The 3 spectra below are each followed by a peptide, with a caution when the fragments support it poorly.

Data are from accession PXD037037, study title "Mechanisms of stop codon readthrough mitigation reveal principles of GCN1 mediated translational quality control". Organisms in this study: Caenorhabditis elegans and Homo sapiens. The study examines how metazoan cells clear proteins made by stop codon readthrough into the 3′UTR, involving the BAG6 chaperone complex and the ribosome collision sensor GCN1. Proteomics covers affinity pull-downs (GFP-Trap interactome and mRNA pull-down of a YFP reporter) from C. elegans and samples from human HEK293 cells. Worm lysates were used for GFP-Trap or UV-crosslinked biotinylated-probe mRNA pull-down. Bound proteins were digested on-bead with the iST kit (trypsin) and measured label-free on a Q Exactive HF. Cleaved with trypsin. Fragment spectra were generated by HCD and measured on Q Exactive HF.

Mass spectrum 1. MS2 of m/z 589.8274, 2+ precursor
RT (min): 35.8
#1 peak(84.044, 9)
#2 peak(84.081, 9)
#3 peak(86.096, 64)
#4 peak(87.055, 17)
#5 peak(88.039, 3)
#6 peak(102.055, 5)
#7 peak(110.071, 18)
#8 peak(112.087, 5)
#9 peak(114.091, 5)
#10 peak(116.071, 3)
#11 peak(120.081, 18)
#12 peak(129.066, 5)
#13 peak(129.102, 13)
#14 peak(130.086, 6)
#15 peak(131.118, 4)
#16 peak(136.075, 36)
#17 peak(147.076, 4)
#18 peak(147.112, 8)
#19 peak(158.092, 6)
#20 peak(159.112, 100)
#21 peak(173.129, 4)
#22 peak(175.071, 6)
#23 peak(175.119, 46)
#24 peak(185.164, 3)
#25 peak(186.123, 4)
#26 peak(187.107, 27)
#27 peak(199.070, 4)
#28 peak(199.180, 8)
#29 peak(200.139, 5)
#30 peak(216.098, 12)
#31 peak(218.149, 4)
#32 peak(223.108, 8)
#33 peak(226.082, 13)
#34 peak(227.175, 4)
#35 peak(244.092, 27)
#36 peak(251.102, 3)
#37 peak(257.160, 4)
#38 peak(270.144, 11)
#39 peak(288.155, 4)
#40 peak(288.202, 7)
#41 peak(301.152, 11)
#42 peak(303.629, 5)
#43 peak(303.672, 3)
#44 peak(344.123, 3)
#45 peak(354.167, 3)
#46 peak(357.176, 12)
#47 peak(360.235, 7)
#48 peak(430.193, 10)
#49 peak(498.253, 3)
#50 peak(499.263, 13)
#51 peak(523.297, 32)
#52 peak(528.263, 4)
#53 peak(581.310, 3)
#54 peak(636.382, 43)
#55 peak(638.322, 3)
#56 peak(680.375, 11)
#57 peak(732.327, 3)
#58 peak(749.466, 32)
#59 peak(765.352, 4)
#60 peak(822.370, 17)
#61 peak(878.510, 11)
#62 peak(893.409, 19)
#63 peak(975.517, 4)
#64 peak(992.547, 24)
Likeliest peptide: SVNELIYK[+57.0215]R
Probability correct: 90%
Competing matches: -
Elemental formula: C52H87N15O16; Precursor mass error: -4.5 ppm; Matched intensity: 69%; Cleavages seen: 7 of 8; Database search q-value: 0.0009; Source protein: Large ribosomal subunit protein uL30 (RPL7, P18124)
Peaks accounted for:
#1 peak(84.044, 9) imm(E-H2O)
#2 peak(84.081, 9) none
#3 peak(86.096, 64) imm(L/I)
#4 peak(87.055, 17) imm(N)
#5 peak(88.039, 3) none
#6 peak(102.055, 5) imm(E)
#7 peak(110.071, 18) none
#8 peak(112.087, 5) imm(R-NH3)
#9 peak(114.091, 5) none
#10 peak(116.071, 3) none
#11 peak(120.081, 18) none
#12 peak(129.066, 5) none
#13 peak(129.102, 13) none
#14 peak(130.086, 6) none
#15 peak(131.118, 4) none
#16 peak(136.075, 36) imm(Y)
#17 peak(147.076, 4) none
#18 peak(147.112, 8) none
#19 peak(158.092, 6) y1-NH3
#20 peak(159.112, 100) a2
#21 peak(173.129, 4) none
#22 peak(175.071, 6) none
#23 peak(175.119, 46) y1
#24 peak(185.164, 3) none
#25 peak(186.123, 4) none
#26 peak(187.107, 27) b2
#27 peak(199.070, 4) none
#28 peak(199.180, 8) LI-CO internal
#29 peak(200.139, 5) none
#30 peak(216.098, 12) NE-CO internal
#31 peak(218.149, 4) none
#32 peak(223.108, 8) none
#33 peak(226.082, 13) NE-H2O internal
#34 peak(227.175, 4) LI internal
#35 peak(244.092, 27) NE internal
#36 peak(251.102, 3) none
#37 peak(257.160, 4) none
#38 peak(270.144, 11) none
#39 peak(288.155, 4) none
#40 peak(288.202, 7) none
#41 peak(301.152, 11) b3
#42 peak(303.629, 5) none
#43 peak(303.672, 3) none
#44 peak(344.123, 3) none
#45 peak(354.167, 3) none
#46 peak(357.176, 12) NEL internal
#47 peak(360.235, 7) y2
#48 peak(430.193, 10) b4
#49 peak(498.253, 3) none
#50 peak(499.263, 13) none
#51 peak(523.297, 32) y3
#52 peak(528.263, 4) none
#53 peak(581.310, 3) parent-NH3 2+
#54 peak(636.382, 43) y4
#55 peak(638.322, 3) none
#56 peak(680.375, 11) none
#57 peak(732.327, 3) none
#58 peak(749.466, 32) y5
#59 peak(765.352, 4) none
#60 peak(822.370, 17) none
#61 peak(878.510, 11) y6
#62 peak(893.409, 19) none
#63 peak(975.517, 4) y7-NH3
#64 peak(992.547, 24) y7

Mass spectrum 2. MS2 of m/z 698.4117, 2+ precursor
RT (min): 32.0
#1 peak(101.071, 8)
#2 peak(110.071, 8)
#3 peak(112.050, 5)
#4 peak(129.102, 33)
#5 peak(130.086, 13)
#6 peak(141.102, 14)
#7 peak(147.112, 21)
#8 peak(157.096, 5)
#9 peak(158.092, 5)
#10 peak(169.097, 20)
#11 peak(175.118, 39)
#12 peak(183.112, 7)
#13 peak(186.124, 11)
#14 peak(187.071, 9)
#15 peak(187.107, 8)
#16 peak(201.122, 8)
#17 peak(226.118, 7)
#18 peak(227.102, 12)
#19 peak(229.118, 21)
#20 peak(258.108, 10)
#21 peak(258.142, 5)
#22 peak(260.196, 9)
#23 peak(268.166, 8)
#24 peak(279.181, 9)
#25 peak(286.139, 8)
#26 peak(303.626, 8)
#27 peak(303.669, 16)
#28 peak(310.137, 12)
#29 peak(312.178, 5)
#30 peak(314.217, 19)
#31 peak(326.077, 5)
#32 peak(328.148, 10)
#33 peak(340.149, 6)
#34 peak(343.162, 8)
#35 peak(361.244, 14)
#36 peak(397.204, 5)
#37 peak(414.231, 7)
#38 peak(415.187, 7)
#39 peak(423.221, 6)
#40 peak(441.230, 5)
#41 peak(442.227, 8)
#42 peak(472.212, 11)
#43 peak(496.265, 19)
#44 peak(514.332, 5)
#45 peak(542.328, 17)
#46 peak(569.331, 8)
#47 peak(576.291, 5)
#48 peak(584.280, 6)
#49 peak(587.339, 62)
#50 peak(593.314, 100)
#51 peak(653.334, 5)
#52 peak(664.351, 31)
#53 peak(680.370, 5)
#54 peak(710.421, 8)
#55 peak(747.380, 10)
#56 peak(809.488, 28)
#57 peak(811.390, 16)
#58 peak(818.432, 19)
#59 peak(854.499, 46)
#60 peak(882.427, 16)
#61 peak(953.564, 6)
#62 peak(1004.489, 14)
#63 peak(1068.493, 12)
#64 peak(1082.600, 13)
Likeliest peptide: K[+57.0215]KEVPAVPETLK
Probability correct: 70%
Competing matches: KK[+57.0215]EVPAVPETLK (15%); [+57.0215]-KKEVPAVPETLK (5%)
These differ only in where the modification sits.
Source protein: Large ribosomal subunit protein uL30 (RPL7, P18124)
Peaks accounted for (first sequence):
#1 peak(101.071, 8) none
#2 peak(110.071, 8) none
#3 peak(112.050, 5) none
#4 peak(129.102, 33) y1-H2O
#5 peak(130.086, 13) y1-NH3
#6 peak(141.102, 14) none
#7 peak(147.112, 21) y1
#8 peak(157.096, 5) none
#9 peak(158.092, 5) none
#10 peak(169.097, 20) none
#11 peak(175.118, 39) none
#12 peak(183.112, 7) none
#13 peak(186.124, 11) none
#14 peak(187.071, 9) none
#15 peak(187.107, 8) none
#16 peak(201.122, 8) none
#17 peak(226.118, 7) none
#18 peak(227.102, 12) none
#19 peak(229.118, 21) none
#20 peak(258.108, 10) none
#21 peak(258.142, 5) none
#22 peak(260.196, 9) y2
#23 peak(268.166, 8) VPA internal
#24 peak(279.181, 9) none
#25 peak(286.139, 8) none
#26 peak(303.626, 8) none
#27 peak(303.669, 16) none
#28 peak(310.137, 12) PET-H2O internal
#29 peak(312.178, 5) none
#30 peak(314.217, 19) b2
#31 peak(326.077, 5) none
#32 peak(328.148, 10) PET internal
#33 peak(340.149, 6) none
#34 peak(343.162, 8) none
#35 peak(361.244, 14) y3
#36 peak(397.204, 5) EVPA internal
#37 peak(414.231, 7) none
#38 peak(415.187, 7) none
#39 peak(423.221, 6) none
#40 peak(441.230, 5) PETL internal
#41 peak(442.227, 8) none
#42 peak(472.212, 11) none
#43 peak(496.265, 19) none
#44 peak(514.332, 5) a4
#45 peak(542.328, 17) b4
#46 peak(569.331, 8) y5-H2O
#47 peak(576.291, 5) none
#48 peak(584.280, 6) none
#49 peak(587.339, 62) y5
#50 peak(593.314, 100) none
#51 peak(653.334, 5) none
#52 peak(664.351, 31) none
#53 peak(680.370, 5) none
#54 peak(710.421, 8) b6
#55 peak(747.380, 10) none
#56 peak(809.488, 28) b7
#57 peak(811.390, 16) none
#58 peak(818.432, 19) none
#59 peak(854.499, 46) y8
#60 peak(882.427, 16) none
#61 peak(953.564, 6) y9
#62 peak(1004.489, 14) none
#63 peak(1068.493, 12) none
#64 peak(1082.600, 13) y10

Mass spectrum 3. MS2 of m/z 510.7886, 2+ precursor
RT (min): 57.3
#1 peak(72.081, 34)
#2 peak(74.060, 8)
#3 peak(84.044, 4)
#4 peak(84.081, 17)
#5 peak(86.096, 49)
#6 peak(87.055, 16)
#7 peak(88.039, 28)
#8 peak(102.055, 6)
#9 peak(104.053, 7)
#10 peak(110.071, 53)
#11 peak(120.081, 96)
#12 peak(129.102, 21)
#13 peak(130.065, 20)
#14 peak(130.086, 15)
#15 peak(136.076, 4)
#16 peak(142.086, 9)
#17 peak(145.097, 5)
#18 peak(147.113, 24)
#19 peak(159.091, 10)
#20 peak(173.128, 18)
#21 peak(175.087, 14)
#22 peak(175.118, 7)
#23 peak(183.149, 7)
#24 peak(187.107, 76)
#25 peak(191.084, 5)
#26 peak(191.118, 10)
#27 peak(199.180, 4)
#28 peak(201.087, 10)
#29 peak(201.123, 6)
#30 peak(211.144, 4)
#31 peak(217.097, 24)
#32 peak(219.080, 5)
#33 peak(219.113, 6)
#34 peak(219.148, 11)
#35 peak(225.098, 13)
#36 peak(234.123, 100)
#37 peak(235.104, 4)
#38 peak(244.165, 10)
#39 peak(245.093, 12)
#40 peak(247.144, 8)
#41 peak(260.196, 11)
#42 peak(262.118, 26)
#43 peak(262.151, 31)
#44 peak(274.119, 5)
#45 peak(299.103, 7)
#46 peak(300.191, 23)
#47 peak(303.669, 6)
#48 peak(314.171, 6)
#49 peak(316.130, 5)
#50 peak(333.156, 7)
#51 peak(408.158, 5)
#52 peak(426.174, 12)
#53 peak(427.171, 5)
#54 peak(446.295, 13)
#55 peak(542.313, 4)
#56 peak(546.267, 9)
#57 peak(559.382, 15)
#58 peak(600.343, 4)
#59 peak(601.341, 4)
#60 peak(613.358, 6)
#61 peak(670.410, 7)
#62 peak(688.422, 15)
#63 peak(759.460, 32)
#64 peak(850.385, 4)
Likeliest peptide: NFAELK[+58.0055]IK
Probability correct: 75%
Competing matches: -
Peaks accounted for:
#1 peak(72.081, 34) none
#2 peak(74.060, 8) none
#3 peak(84.044, 4) imm(E-H2O)
#4 peak(84.081, 17) imm(K-NH3)
#5 peak(86.096, 49) imm(L/I)
#6 peak(87.055, 16) a1
#7 peak(88.039, 28) none
#8 peak(102.055, 6) imm(E)
#9 peak(104.053, 7) none
#10 peak(110.071, 53) none
#11 peak(120.081, 96) imm(F)
#12 peak(129.102, 21) y1-H2O
#13 peak(130.065, 20) none
#14 peak(130.086, 15) y1-NH3
#15 peak(136.076, 4) none
#16 peak(142.086, 9) none
#17 peak(145.097, 5) none
#18 peak(147.113, 24) y1
#19 peak(159.091, 10) none
#20 peak(173.128, 18) none
#21 peak(175.087, 14) none
#22 peak(175.118, 7) none
#23 peak(183.149, 7) none
#24 peak(187.107, 76) none
#25 peak(191.084, 5) none
#26 peak(191.118, 10) FA-CO internal
#27 peak(199.180, 4) none
#28 peak(201.087, 10) AE internal
#29 peak(201.123, 6) none
#30 peak(211.144, 4) none
#31 peak(217.097, 24) none
#32 peak(219.080, 5) none
#33 peak(219.113, 6) FA internal
#34 peak(219.148, 11) none
#35 peak(225.098, 13) none
#36 peak(234.123, 100) a2
#37 peak(235.104, 4) none
#38 peak(244.165, 10) none
#39 peak(245.093, 12) b2-NH3
#40 peak(247.144, 8) none
#41 peak(260.196, 11) y2
#42 peak(262.118, 26) b2
#43 peak(262.151, 31) none
#44 peak(274.119, 5) none
#45 peak(299.103, 7) none
#46 peak(300.191, 23) LK[+58.0055] internal
#47 peak(303.669, 6) none
#48 peak(314.171, 6) AEL internal
#49 peak(316.130, 5) b3-NH3
#50 peak(333.156, 7) b3
#51 peak(408.158, 5) none
#52 peak(426.174, 12) none
#53 peak(427.171, 5) none
#54 peak(446.295, 13) y3
#55 peak(542.313, 4) ELK[+58.0055]I internal
#56 peak(546.267, 9) none
#57 peak(559.382, 15) y4
#58 peak(600.343, 4) none
#59 peak(601.341, 4) none
#60 peak(613.358, 6) none
#61 peak(670.410, 7) y5-H2O
#62 peak(688.422, 15) y5
#63 peak(759.460, 32) y6
#64 peak(850.385, 4) none